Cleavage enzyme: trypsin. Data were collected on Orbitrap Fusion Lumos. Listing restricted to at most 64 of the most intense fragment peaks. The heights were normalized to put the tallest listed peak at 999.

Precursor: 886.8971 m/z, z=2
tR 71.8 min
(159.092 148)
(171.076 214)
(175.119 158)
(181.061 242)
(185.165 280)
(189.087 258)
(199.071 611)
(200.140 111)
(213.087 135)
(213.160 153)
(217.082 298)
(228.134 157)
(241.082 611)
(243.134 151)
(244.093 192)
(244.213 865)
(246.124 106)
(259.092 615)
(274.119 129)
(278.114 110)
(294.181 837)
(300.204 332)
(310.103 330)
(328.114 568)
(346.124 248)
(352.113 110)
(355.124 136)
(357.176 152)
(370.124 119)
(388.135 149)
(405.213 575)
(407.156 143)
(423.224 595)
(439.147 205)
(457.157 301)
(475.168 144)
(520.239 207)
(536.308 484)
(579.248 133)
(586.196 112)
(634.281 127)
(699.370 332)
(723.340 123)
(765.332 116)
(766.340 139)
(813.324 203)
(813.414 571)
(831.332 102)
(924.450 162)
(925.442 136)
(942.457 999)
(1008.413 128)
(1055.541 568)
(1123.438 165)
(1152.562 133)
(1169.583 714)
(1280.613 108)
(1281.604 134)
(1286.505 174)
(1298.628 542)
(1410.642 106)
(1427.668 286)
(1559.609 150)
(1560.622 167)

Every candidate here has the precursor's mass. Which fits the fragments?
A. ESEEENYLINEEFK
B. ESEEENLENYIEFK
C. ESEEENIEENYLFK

The peptide is ESEEENLENYIEFK (B).

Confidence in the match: high
Peak assignments:
* 942.457 = y7
* 294.181 = y2
* 1169.583 = y9
* 259.092 = internal EE
* 199.071 = b2-H2O
* 241.082 = internal EE-H2O
* 423.224 = y3
* 405.213 = y3-H2O
* 813.414 = y6
* 328.114 = b3-H2O
* 1055.541 = y8
* 1298.628 = y10
* 536.308 = y4
* 699.370 = y5
* 457.157 = b4-H2O
* 217.082 = b2
* 1427.668 = y11
* 189.087 = a2
* 346.124 = b3
* 520.239 = internal LENY
* 813.324 = b7-H2O
* 244.093 = internal EN
* 924.450 = y7-H2O
* 228.134 = internal NL
* 357.176 = internal ENL
* 243.134 = internal LE
* 388.135 = internal EEE
* 475.168 = b4
* 407.156 = internal ENY
* 1281.604 = y10-NH3
* 1152.562 = y9-NH3
* 370.124 = internal EEE-H2O
* 586.196 = b5-H2O
* 200.140 = internal NL-CO
* 278.114 = internal NY
* 1280.613 = y10-H2O
* 1410.642 = y11-NH3
* 831.332 = b7